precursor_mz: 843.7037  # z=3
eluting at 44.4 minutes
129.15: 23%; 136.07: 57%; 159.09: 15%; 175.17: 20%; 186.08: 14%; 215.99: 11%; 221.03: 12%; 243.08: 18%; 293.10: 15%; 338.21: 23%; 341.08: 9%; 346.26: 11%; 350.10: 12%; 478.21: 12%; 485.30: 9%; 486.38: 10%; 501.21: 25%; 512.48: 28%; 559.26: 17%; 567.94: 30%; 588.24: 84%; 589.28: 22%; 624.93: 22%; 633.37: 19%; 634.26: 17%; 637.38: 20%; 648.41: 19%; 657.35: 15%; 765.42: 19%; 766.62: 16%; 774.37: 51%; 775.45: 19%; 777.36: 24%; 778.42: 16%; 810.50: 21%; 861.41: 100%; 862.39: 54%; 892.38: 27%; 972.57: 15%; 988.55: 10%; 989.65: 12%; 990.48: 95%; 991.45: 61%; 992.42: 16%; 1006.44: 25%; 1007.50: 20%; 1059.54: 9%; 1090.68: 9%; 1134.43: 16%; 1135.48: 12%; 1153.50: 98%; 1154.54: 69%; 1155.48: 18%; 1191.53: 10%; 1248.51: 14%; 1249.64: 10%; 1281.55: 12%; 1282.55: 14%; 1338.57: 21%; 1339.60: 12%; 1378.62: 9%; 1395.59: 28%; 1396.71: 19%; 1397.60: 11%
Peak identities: 175.17 -> y1 +R | 338.21 -> y2 +Y | 501.21 -> y3 +Y | 588.24 -> y4 +S | 774.37 -> y5 +W | 861.41 -> y6 +S | 990.48 -> y7 +E | 1153.50 -> y8 +Y | 1281.55 -> y9 +Q | 1338.57 -> y10 +G | 1395.59 -> y11 +G | 1090.68 -> y18^2+ | 221.03 -> b2 +YG | 350.10 -> b3 +E | 478.21 -> b4 +K | 648.41 -> b6 +GL | 777.36 -> b7 +E | 892.38 -> b8 +D | 1006.44 -> b9 +N | 1134.43 -> b10 +Q | 567.94 -> b10^2+ | 1191.53 -> b11 +G | 1248.51 -> b12 +G | 624.93 -> b12^2+ | 1378.62 -> y11-NH3 | 810.50 -> y13-H2O^2+ | 136.07 -> imm Y | 159.09 -> imm W | 589.28 -> y4 13C | 775.45 -> y5 13C | 778.42 -> b7 13C | 862.39 -> y6 13C | 991.45 -> y7 13C | 1007.50 -> b9 13C | 1154.54 -> y8 13C | 1249.64 -> b12 13C | 1339.60 -> y10 13C | 1396.71 -> y11 13C
Best candidate: YGEKGLEDNQGGQYESWSYYR
Estimated confidence: confident, 99%
Mods: none | Monoisotopic mass: 2528.0880 Da | Mass error: +0.5 ppm | Matched intensity: 75% | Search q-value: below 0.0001 | Source protein: DnaJ homolog subfamily C member 10 (Dnajc10, Q9DC23) | Protein positions: 99-119 | Species: Mus musculus | Observed mass: 2528.089 Da

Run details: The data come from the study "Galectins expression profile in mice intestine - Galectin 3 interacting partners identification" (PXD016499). The analysed material came from Mus musculus. Recorded for this sample: strain: C57BL/6; material: jejunum enterocytes. Proteolysis: trypsin. Which fragmentation method? HCD. Expect fragment mass errors of up to 0.5 m/z.